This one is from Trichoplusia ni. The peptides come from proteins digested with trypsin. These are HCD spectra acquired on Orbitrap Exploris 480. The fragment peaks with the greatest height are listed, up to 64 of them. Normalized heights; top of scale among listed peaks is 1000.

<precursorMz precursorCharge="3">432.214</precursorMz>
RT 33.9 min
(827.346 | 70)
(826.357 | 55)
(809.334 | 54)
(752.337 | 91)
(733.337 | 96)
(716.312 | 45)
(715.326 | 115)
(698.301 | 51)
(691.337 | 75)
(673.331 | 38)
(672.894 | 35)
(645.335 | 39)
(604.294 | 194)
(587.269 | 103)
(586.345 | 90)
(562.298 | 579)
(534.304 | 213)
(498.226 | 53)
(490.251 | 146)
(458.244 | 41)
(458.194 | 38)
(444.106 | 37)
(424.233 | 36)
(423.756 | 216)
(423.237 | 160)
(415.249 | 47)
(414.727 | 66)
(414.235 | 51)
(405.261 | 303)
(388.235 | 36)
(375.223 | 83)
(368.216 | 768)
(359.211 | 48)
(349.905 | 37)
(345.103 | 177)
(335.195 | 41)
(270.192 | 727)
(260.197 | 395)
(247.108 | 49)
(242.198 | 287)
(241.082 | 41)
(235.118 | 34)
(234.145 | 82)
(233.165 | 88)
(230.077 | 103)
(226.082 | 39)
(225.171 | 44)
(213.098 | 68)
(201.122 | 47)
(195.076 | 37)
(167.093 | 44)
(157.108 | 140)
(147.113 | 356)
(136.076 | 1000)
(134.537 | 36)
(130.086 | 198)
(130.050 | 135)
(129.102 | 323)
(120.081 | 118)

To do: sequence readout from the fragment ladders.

Converting the precursor at m/z 432.214 (3+) to neutral mass gives 1293.620 Da.

y series, C-terminal residue first, counted from water plus a proton (19.018):
y1 147.113: +128.095 = K
y2 260.197: +113.084 = L/I
y3 375.223: +115.026 = D
y4 490.251: +115.028 = D
y5 604.294: +114.043 = N
y6 733.337: +129.043 = E
From: last y ion; to: whole peptide (MH+); difference: 561.29 = an unread stretch

We read the b series from the N-terminus, starting from a proton (1.007):
b2 270.192: +269.185 = possibly L/I + R
b4 562.298: +292.106 = possibly E + Y
b5 691.337: +129.039 = E

The steps fix <269.185><292.106>ENDDLK, where a mass stands for residues that they leave open. L = Leu or Ile.

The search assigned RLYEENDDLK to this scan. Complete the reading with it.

RL accounts for the 269.185 gap (calc. 269.185).
YE accounts for the 292.106 gap (calc. 292.106).
The whole peptide comes to 1293.620 Da, against 1293.620 measured.

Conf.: near certain
Fragment annotation:
ion	m/z
immonium Y	136.076
b2	270.192
b4	562.298
y2	260.197
y1	147.113
y1-H2O	129.102
a3	405.261
a2	242.198
a4	534.304
y1-NH3	130.086
y5	604.294
NDD internal	345.103
y4	490.251
y6-H2O	715.326
ND internal	230.077
y5-NH3	587.269
y6	733.337
y3	375.223
b5	691.337
b3-H2O	415.249
y6-NH3	716.312
b5-H2O	673.331